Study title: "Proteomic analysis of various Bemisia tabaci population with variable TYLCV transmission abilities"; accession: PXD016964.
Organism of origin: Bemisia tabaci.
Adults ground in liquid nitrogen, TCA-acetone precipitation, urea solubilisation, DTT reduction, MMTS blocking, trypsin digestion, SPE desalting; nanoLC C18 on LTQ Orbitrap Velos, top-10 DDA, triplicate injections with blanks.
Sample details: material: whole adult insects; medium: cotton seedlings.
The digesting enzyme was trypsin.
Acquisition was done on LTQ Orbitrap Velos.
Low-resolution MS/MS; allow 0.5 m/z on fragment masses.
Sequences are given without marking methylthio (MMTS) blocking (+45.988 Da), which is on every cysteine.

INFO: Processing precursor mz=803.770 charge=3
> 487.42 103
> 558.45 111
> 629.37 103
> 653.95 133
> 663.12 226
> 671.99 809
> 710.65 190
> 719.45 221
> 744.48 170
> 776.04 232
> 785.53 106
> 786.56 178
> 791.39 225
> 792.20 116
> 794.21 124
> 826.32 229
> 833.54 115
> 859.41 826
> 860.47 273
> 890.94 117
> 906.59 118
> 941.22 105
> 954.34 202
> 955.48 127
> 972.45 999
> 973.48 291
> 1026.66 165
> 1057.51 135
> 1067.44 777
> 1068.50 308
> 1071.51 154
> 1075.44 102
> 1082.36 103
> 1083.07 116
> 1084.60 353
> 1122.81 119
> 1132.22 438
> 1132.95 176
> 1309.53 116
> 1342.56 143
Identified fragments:
629.37 → y6
744.48 → y7
859.41 → y8
972.45 → y9
1071.51 → y10
1342.56 → y13
671.99 → y13(2+)
1084.60 → y21(2+)
954.34 → b9
1067.44 → b10
776.04 → b15(2+)
833.54 → b16(2+)
1082.36 → b21(2+)
1132.22 → b22(2+)
1075.44 → y21-H2O(2+)
719.45 → b14(2+) or y14-H2O(2+)
890.94 → b17(2+) or y17-H2O(2+)
860.47 → y8 iso1
955.48 → b9 iso1
973.48 → y9 iso1
1068.50 → b10 iso1
First choice: LKPGQSIDDIPSSVLDDAAQLVK
Estimated confidence: firm
Mods: none | Calculated mass: 2408.2799 Da | Backbone bonds with an ion: 10 of 22 | Neutral mass: 2408.288 Da | Stretches of unproven order: L1-K2, P3-D9, P11-S13, A18-L21